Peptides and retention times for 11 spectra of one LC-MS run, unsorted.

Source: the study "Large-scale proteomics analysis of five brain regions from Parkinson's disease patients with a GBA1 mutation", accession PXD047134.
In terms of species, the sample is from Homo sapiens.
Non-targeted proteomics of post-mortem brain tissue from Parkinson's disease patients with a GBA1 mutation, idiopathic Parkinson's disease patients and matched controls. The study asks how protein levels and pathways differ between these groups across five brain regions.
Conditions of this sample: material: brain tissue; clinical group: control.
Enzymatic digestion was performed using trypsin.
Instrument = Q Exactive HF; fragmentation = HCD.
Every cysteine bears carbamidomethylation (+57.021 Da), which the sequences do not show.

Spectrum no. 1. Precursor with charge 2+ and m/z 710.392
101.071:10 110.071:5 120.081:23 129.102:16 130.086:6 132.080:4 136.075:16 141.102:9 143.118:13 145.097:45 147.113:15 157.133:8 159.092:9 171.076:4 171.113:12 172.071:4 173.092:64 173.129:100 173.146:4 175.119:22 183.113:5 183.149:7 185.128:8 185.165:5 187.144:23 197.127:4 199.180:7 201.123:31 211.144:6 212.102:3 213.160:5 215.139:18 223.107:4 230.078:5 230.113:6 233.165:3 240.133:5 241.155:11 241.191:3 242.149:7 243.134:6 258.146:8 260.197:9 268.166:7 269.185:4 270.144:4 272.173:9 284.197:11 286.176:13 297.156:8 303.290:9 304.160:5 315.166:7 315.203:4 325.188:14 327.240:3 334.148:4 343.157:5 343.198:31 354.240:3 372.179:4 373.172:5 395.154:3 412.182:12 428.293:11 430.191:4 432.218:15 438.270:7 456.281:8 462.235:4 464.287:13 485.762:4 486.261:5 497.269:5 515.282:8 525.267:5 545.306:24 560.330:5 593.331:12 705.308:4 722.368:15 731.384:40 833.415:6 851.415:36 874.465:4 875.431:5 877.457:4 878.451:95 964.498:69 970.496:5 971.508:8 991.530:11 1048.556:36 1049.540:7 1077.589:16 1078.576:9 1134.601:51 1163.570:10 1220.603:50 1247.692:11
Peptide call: TALGIIEEEGFLK - 99%
Identified fragments: y1 +K = 147.113, y2 +L = 260.197, y4 +GF = 464.287, y5 +E = 593.331, y6 +E = 722.368, y7 +E = 851.415, y8 +I = 964.498, y9 +I = 1077.589, y10 +G = 1134.601, y11 +L = 1247.692, b2 +TA = 173.092, b3 +L = 286.176, b4 +G = 343.198, b5 +I = 456.281, y1-H2O = 129.102, y1-NH3 = 130.086, b3-H2O = 268.166, b4-H2O = 325.188, b5-H2O = 438.270, a2 = 145.097, a4 = 315.203, int(ALG) = 242.149, int(LGI) = 284.197, int(IEE) = 372.179, Imm-F = 120.081
Probable co-eluting peptide: SLGDGIFWIQER (2+), giving y1 = 175.119, b2 = 201.123, b3 = 258.146, y2 = 304.160, b4 = 373.172, b5 = 430.191, y3 = 432.218, y4 = 545.306, y5 = 731.384, y6 = 878.451, y7 = 991.530, y8 = 1048.556, y10 = 1220.603
Recorded at 160.2 min

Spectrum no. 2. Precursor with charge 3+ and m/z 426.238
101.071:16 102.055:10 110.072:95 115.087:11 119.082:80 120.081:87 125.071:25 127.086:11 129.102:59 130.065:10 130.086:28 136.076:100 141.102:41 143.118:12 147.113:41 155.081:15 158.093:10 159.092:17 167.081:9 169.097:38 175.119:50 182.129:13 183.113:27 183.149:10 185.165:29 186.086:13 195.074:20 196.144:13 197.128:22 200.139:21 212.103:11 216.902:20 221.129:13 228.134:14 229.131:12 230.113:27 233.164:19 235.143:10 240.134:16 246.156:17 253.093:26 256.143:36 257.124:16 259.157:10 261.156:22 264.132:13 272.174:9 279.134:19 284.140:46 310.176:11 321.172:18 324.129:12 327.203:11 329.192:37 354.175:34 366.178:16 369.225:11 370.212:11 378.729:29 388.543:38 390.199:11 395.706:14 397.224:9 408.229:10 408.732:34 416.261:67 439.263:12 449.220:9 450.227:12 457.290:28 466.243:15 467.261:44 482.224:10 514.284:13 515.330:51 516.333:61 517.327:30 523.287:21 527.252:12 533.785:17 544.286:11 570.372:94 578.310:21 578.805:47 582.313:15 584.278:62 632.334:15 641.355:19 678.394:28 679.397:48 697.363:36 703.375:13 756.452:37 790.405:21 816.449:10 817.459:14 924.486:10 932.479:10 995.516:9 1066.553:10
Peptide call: IPAANILGHENK - 99%
Identified fragments: y1 +K = 147.113, y2 +N = 261.156, y3 +E = 390.199, y4 +H = 527.252, y4++ = 264.132, y5 +G = 584.278, y6 +L = 697.363, y8 +NI = 924.486, y9 +A = 995.516, y10 +A = 1066.553, y10++ = 533.785, y11++ +P = 582.313, y11+++ = 388.543, b5 = 467.261, y1-H2O = 129.102, y1-NH3 = 130.086, b5-NH3 = 450.227, a2 = 183.149, a5 = 439.263, Imm-E = 102.055, Imm-H = 110.072
Recorded at 74.8 min

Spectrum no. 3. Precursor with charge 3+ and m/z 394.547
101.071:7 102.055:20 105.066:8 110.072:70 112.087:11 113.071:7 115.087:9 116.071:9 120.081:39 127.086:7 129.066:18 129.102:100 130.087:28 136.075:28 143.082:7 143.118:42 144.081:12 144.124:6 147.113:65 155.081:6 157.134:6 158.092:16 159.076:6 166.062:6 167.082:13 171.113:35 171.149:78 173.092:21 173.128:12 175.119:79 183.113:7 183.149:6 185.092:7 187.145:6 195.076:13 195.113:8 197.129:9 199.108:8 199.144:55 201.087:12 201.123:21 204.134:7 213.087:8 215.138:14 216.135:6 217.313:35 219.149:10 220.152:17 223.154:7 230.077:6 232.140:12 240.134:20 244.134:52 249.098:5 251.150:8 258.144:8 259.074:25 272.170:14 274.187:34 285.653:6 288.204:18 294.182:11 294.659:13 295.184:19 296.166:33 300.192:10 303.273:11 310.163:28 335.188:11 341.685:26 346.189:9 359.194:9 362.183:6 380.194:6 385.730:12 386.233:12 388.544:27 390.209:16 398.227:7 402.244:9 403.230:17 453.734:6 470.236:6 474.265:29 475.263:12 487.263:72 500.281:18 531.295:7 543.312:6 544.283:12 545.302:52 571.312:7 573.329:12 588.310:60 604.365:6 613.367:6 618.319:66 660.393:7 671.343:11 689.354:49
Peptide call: EKELHAAEVR - 99%
Identified fragments: y1 +R = 175.119, y2 +V = 274.187, y3 +E = 403.230, y4 +A = 474.265, y5 +A = 545.302, y6++ +H = 341.685, y7++ +L = 398.227, b2 +EK = 258.144, b7++ = 390.209, y1-NH3 = 158.092, b2-H2O = 240.134, b3-H2O++ = 185.092, b5-H2O++ = 310.163, a1 = 102.055, a3 = 359.194, p-H2O+++ = 388.544, int(ELH-H2O) = 362.183, int(ELH) = 380.194, Imm-H = 110.072, Imm-R-NH3 = 112.087
Recorded at 24.9 min

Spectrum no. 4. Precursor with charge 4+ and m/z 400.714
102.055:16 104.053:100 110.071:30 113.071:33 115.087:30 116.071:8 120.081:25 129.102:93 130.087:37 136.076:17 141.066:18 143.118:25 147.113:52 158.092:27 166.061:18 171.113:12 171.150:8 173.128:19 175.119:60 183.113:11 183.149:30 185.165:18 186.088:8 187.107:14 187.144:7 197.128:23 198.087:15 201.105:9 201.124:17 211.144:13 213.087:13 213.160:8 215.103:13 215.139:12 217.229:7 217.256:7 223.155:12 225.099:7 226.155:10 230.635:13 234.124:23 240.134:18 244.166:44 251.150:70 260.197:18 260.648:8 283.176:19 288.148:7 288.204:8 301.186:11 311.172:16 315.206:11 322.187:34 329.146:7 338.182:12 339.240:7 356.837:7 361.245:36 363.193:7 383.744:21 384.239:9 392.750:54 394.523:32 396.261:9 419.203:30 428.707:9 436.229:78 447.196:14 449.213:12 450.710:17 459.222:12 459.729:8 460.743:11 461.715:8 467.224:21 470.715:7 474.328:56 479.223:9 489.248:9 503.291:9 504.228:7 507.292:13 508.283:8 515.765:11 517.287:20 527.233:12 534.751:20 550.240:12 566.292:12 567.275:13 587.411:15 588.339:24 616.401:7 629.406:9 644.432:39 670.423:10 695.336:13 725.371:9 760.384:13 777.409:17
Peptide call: LHSEVEKPLMNFR - 99%
Identified fragments: y1 +R = 175.119, y2 +F = 322.187, y3 +N = 436.229, y4 +M = 567.275, y6 +PL = 777.409, b2 +LH = 251.150, b3 +S = 338.182, b4 +E = 467.224, b5 +V = 566.292, b6 +E = 695.336, b8++ +KP = 460.743, b9++ +L = 517.287, y1-NH3 = 158.092, y3-NH3 = 419.203, y4-NH3 = 550.240, y6-NH3 = 760.384, b4-H2O = 449.213, b9-H2O++ = 508.283, a2 = 223.155, int(KPL) = 339.240, Imm-E = 102.055, Imm-M = 104.053, Imm-H = 110.071, Imm-F = 120.081
Recorded at 86.6 min

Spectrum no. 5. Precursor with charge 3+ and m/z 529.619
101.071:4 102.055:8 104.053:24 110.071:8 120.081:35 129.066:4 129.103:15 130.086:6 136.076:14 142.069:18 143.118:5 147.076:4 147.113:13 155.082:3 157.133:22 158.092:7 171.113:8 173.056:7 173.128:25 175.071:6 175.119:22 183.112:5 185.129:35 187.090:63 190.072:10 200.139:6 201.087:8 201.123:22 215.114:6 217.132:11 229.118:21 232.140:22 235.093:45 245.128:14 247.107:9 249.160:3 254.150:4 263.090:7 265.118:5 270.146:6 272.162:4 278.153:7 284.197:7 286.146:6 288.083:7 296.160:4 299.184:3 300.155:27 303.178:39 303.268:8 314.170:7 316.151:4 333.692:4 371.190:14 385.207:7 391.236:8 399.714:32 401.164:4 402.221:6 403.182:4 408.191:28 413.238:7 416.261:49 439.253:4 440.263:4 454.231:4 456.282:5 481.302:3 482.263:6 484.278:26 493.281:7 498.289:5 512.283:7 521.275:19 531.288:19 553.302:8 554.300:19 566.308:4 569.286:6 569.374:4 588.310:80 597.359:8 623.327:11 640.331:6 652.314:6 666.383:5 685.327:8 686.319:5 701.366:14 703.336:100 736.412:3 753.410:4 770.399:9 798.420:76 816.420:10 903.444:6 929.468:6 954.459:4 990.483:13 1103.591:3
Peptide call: LAVEALSSLDGDLAGR - 99%
Identified fragments: y1 +R = 175.119, y2 +G = 232.140, y3 +A = 303.178, y4 +L = 416.261, y5 +D = 531.288, y6 +G = 588.310, y7 +D = 703.336, y8 +L = 816.420, y9 +S = 903.444, y10 +S = 990.483, b2 +LA = 185.129, b3 +V = 284.197, b4 +E = 413.238, b5 +A = 484.278, b6 +L = 597.359, y1-NH3 = 158.092, y2-NH3 = 215.114, y7-H2O = 685.327, b7-H2O = 666.383, b8-H2O = 753.410, a2 = 157.133, a5 = 456.282, int(AG-CO) = 101.071, int(AG) = 129.066, int(AV-CO) = 143.118, int(SS-CO) = 147.076, int(AV) = 171.113, int(DG) = 173.056, int(LS-CO) = 173.128, int(SS) = 175.071, int(LS-H2O) = 183.112, int(EA) = 201.087, int(LS) = 201.123, int(VE) = 229.118, int(ALS-H2O) = 254.150, int(ALS) = 272.162, int(DGD) = 288.083, int(EAL-H2O) = 296.160, int(AVE) = 300.155, int(EAL) = 314.170, int(SLD) = 316.151, int(AVEA) = 371.190, int(LDGD) = 401.164, int(SSLD) = 403.182, Imm-E = 102.055
Recorded at 148.5 min

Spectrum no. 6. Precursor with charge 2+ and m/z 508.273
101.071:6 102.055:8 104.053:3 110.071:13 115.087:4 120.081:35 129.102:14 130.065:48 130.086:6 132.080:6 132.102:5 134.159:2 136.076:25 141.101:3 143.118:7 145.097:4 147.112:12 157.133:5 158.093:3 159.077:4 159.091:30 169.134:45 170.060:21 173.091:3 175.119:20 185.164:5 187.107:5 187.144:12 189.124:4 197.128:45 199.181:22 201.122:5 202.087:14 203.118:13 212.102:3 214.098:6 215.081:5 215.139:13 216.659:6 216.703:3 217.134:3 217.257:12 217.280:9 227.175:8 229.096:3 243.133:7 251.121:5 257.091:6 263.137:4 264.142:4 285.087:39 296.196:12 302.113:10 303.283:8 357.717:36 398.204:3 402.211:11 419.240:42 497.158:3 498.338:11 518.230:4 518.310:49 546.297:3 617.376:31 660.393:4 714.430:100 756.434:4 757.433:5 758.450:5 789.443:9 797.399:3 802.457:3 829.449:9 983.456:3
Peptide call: WDPVVPFR - 99%
Identified fragments: y1 +R = 175.119, y3 +PF = 419.240, y4 +V = 518.310, y5 +V = 617.376, y6 +P = 714.430, y6++ = 357.717, y7 +D = 829.449, b2 +WD = 302.113, y1-NH3 = 158.093, y3-NH3 = 402.211, int(PVV) = 296.196, Imm-F = 120.081, Imm-W = 159.091
Recorded at 133.4 min

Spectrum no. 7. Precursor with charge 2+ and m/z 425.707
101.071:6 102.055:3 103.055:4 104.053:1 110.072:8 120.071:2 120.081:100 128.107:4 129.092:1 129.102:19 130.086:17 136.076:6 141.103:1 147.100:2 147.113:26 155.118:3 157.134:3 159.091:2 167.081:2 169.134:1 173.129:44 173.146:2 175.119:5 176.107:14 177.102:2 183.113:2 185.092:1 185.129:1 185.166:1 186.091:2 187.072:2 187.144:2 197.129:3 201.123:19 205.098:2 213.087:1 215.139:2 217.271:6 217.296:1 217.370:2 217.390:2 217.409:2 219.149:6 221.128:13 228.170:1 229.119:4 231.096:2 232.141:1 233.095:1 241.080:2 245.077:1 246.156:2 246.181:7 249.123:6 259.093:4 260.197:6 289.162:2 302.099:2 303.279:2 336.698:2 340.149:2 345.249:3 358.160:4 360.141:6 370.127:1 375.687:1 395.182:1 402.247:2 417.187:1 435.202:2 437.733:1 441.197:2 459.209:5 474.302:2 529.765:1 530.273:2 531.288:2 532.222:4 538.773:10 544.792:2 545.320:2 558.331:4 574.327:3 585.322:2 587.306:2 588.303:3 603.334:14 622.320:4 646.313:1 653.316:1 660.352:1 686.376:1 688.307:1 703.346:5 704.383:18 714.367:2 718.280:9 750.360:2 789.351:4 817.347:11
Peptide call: FGDELGGR - 99%
Identified fragments: y1 +R = 175.119, y2 +G = 232.141, y3 +G = 289.162, y4 +L = 402.247, y5 +E = 531.288, y6 +D = 646.313, b2 +FG = 205.098, a2 = 177.102, int(GDE) = 302.099, int(DEL-H2O) = 340.149, int(DEL) = 358.160, Imm-E = 102.055, Imm-F = 120.081
Recorded at 52.7 min

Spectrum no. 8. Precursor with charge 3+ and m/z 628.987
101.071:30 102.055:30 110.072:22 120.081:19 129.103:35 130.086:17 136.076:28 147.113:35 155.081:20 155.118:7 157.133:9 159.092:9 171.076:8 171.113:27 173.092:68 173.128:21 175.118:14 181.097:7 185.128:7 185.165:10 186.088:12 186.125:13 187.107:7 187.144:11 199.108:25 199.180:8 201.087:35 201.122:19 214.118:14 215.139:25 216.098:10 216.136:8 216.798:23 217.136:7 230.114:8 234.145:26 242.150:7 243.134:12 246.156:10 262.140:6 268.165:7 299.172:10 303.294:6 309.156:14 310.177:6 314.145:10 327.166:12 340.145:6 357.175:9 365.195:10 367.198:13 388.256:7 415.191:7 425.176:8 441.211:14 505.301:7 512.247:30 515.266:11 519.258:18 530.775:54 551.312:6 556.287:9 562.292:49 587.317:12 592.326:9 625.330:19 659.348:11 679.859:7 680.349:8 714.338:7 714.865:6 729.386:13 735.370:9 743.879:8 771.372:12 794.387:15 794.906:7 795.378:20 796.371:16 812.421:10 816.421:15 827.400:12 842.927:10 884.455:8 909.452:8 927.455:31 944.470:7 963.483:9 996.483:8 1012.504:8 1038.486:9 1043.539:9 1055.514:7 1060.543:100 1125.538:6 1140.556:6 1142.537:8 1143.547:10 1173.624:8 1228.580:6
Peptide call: AEPTQNALPFSHSSAISK - 99%
Identified fragments: y1 +K = 147.113, y2 +S = 234.145, y5 +SAI = 505.301, y6 +S = 592.326, y7 +H = 729.386, y7++ = 365.195, y8 +S = 816.421, y9 +F = 963.483, y10 +P = 1060.543, y10++ = 530.775, y11 +L = 1173.624, y11++ = 587.317, y13++ +NA = 679.859, y14++ +Q = 743.879, y16++ +PT = 842.927, y16+++ = 562.292, b2 +AE = 201.087, y1-H2O = 129.103, y1-NH3 = 130.086, y2-H2O = 216.136, y4-NH3++ = 201.122, y14-NH3++ = 735.370, a2 = 173.092, int(NAL) = 299.172, int(PTQ-H2O) = 309.156, int(QNA) = 314.145, int(PTQ) = 327.166, int(TQNA) = 415.191, int(PTQN) = 441.211, int(PTQNA) = 512.247, int(PTQNAL) = 625.330, Imm-Q = 101.071, Imm-E = 102.055, Imm-H = 110.072, Imm-F = 120.081
Recorded at 91.0 min

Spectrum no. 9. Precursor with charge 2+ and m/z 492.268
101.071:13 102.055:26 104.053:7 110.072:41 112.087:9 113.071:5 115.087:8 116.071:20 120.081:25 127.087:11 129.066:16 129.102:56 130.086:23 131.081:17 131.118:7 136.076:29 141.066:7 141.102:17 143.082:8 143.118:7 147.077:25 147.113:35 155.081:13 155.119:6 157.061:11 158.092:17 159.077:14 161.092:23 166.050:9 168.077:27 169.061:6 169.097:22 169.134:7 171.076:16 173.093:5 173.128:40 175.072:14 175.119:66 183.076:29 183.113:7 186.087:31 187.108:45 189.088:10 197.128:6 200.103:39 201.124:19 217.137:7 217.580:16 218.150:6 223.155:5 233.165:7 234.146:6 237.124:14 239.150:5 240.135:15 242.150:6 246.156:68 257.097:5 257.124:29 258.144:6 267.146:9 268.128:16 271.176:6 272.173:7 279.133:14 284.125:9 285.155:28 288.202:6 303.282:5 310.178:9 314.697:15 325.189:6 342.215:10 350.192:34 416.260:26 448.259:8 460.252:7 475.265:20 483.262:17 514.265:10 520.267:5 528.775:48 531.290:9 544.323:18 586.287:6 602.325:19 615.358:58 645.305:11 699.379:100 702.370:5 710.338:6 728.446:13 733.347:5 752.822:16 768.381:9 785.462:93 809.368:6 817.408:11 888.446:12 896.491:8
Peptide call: QGVPADQLR - 99%
Identified fragments: y1 +R = 175.119, y2 +L = 288.202, y3 +Q = 416.260, y4 +D = 531.290, y5 +A = 602.325, y6 +P = 699.379, y6++ = 350.192, b2 +QG = 186.087, b3 +V = 285.155, y2-NH3 = 271.176, y4-NH3 = 514.265, b2-H2O = 168.077, b2-NH3 = 169.061, b3-H2O = 267.146, b3-NH3 = 268.128, a1 = 101.071, a2 = 158.092, p-H2O++ = 483.262, int(PAD) = 284.125, int(GVPA) = 325.189, Imm-R-NH3 = 112.087
Recorded at 47.2 min

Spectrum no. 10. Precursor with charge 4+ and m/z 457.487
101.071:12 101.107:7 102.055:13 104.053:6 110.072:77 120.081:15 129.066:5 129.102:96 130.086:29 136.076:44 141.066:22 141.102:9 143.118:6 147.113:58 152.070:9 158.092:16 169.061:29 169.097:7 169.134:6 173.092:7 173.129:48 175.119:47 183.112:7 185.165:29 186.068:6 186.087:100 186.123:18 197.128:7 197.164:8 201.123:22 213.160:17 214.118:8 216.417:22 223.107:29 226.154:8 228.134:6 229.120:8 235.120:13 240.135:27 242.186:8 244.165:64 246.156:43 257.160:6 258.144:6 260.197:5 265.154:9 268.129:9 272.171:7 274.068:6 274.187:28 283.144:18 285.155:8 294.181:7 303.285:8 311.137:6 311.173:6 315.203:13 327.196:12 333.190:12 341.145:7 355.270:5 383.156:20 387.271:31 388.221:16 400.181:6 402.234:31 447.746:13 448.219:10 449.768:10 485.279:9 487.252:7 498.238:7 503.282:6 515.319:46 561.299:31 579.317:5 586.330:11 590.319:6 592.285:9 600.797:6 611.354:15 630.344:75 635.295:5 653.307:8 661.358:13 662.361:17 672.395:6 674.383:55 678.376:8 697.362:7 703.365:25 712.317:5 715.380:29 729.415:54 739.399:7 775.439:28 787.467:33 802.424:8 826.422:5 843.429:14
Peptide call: NVHQNIHPENQELVR - 90%
Identified fragments: y1 +R = 175.119, y2 +V = 274.187, y3 +L = 387.271, b2 +NV = 214.118, b7 = 843.429, b10++ +PEN = 592.285, y1-NH3 = 158.092, y2-NH3 = 257.160, b12-NH3++ = 712.317, a2 = 186.123, Imm-Q = 101.071, Imm-E = 102.055, Imm-H = 110.072
Probable co-eluting peptide: ANVDISAPK (2+), giving y1 = 147.113, b2 = 186.087, y2 = 244.165, b3 = 285.155, y3 = 315.203, b4 = 400.181, y4 = 402.234, y5 = 515.319, y6 = 630.344, y7 = 729.415
Recorded at 50.8 min

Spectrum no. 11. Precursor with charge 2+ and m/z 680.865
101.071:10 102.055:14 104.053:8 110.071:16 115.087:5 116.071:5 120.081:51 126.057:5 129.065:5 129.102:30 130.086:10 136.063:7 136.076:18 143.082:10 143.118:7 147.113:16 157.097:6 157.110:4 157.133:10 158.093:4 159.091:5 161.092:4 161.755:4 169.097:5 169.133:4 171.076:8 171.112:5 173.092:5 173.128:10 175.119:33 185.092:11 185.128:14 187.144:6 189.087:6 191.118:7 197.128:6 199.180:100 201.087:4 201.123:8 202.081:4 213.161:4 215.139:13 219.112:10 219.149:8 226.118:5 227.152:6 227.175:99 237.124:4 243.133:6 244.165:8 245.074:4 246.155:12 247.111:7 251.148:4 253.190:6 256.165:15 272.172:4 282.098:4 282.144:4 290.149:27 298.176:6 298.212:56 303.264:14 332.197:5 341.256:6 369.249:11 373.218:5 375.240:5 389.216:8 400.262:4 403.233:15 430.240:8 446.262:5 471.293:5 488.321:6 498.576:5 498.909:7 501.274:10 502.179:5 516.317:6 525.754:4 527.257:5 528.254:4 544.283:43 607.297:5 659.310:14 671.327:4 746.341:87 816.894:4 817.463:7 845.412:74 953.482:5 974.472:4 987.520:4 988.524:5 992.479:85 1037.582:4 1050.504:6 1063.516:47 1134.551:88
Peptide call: LLAAFVSDNGPTR - 99%
Identified fragments: y1 +R = 175.119, y3 +PT = 373.218, y4 +G = 430.240, y5 +N = 544.283, y6 +D = 659.310, y7 +S = 746.341, y8 +V = 845.412, y9 +F = 992.479, y10 +A = 1063.516, y11 +A = 1134.551, b2 +LL = 227.175, b3 +A = 298.212, b4 +A = 369.249, b5 +F = 516.317, y1-H2O = 157.110, y1-NH3 = 158.093, y5-NH3 = 527.257, y9-H2O = 974.472, a2 = 199.180, a4 = 341.256, a5 = 488.321, int(AA-CO) = 115.087, int(AA) = 143.082, int(LA-CO) = 157.133, int(LA) = 185.128, int(AF-CO) = 191.118, int(AF) = 219.112, int(LAA) = 256.165, int(AAF) = 290.149, int(AAFV) = 389.216, int(LAAF) = 403.233, Imm-F = 120.081
Recorded at 109.2 min